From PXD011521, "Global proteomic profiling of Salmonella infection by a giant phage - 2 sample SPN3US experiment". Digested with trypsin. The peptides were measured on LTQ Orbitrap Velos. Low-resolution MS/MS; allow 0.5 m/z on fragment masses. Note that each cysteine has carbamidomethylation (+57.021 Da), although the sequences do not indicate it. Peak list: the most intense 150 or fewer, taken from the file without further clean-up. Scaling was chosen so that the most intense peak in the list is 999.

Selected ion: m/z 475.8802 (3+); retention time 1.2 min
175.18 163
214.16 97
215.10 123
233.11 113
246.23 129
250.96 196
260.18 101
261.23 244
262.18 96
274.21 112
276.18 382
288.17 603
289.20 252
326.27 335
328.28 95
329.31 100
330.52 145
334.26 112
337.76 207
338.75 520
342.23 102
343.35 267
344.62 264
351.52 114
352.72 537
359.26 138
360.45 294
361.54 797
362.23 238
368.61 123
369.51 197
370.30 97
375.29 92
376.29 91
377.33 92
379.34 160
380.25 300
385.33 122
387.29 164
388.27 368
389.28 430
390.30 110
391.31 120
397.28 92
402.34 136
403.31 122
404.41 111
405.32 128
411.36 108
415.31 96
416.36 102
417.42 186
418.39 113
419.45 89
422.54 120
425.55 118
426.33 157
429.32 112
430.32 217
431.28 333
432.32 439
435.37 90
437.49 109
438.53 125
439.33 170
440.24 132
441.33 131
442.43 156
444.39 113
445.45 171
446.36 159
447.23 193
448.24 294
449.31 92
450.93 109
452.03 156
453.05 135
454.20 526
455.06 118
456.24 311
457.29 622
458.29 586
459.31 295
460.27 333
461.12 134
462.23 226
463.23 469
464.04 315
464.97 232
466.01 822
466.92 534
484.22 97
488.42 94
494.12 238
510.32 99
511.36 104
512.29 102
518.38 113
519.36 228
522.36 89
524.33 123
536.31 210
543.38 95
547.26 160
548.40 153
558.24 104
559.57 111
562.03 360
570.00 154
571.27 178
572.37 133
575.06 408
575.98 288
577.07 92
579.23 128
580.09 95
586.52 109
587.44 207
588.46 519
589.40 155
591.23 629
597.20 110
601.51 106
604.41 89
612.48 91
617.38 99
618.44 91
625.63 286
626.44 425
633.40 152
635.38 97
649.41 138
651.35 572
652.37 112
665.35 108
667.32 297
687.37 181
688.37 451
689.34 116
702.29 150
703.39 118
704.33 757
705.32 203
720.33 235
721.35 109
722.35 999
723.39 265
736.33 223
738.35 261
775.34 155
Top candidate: SM[+31.9898]QDPIADM[+15.9949]LTR (prob. 0.85)
Mods: dioxidation on M2 and oxidation on M9
Intensity explained: 22%
Precursor neutral mass: 1424.619 Da
Residues whose order the peaks leave open: S1-M2
Ion assignments:
y1 175.18
y2 276.18
y3 389.28
y4 536.31
y5 651.35
y6 722.35
y9(2+) 524.33
y10(2+) 588.46
b4 494.12
b5 591.23
b6 704.33
b6(2+) 352.72
b7 775.34
b7(2+) 388.27
b11(2+) 626.44
y3 iso1 390.30
y5 iso1 652.37
b6 iso1 705.32
y6 iso1 723.39